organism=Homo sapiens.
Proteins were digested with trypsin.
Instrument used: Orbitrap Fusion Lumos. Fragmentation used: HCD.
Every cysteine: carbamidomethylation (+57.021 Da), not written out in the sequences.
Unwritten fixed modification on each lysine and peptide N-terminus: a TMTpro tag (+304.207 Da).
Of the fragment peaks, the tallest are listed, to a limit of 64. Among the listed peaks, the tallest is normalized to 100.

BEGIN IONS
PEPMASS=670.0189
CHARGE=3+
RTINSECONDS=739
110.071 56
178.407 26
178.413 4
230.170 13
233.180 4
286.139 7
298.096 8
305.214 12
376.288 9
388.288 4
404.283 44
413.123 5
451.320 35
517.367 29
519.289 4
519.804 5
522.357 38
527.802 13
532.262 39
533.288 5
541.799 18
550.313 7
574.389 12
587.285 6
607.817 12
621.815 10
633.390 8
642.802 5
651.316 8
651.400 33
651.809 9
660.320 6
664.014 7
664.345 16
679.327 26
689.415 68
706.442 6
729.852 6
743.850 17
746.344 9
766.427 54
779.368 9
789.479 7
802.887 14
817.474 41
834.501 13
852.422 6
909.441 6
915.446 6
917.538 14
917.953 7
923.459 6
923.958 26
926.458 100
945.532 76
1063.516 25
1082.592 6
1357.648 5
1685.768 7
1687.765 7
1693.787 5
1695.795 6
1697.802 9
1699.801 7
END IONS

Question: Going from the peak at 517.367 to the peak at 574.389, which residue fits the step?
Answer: Peak-to-peak difference 57.022; matches glycine (G), residue mass 57.021.

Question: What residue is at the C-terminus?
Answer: Residue: lysine (K).

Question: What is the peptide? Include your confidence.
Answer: VLGDQQHCDEAK (firm)

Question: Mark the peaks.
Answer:
m/z 110.071: imm. H
m/z 286.139: int(LGD)
m/z 298.096: int(HC)
m/z 305.214: whole tag
m/z 376.288: a1+
m/z 404.283: b1+
m/z 413.123: int(HCD)
m/z 451.320: y1+
m/z 517.367: b2+
m/z 522.357: y2+
m/z 532.262: y6++
m/z 533.288: b7-NH3++
m/z 541.799: b7++
m/z 574.389: b3+
m/z 587.285: y7-H2O++
m/z 621.815: b8++
m/z 633.390: y3-H2O+
m/z 651.316: y8-H2O++
m/z 651.400: y3+
m/z 651.809: y8-NH3++
m/z 660.320: y8++
m/z 664.014: parent-H2O+++
m/z 664.345: parent-NH3+++
m/z 679.327: b9++
m/z 689.415: b4+
m/z 743.850: b10++
m/z 746.344: y10++
m/z 766.427: y4+
m/z 779.368: b11++
m/z 789.479: a5+
m/z 802.887: y11++
m/z 817.474: b5+
m/z 917.538: a6+
m/z 926.458: y5+
m/z 945.532: b6+
m/z 1063.516: y6+
m/z 1082.592: b7+
m/z 1357.648: b9+

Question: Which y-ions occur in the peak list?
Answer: y1, y2, y3, y4, y5, y6, y8, y10 and y11.

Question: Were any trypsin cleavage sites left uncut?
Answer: None.

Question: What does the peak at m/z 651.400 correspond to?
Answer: Ion: y3+. m/z: 651.400. Corresponds to the last 3 residues (EAK), charge 1+.

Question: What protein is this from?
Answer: Large ribosomal subunit protein uL1 (RPL10A, P62906), residues 67 to 78.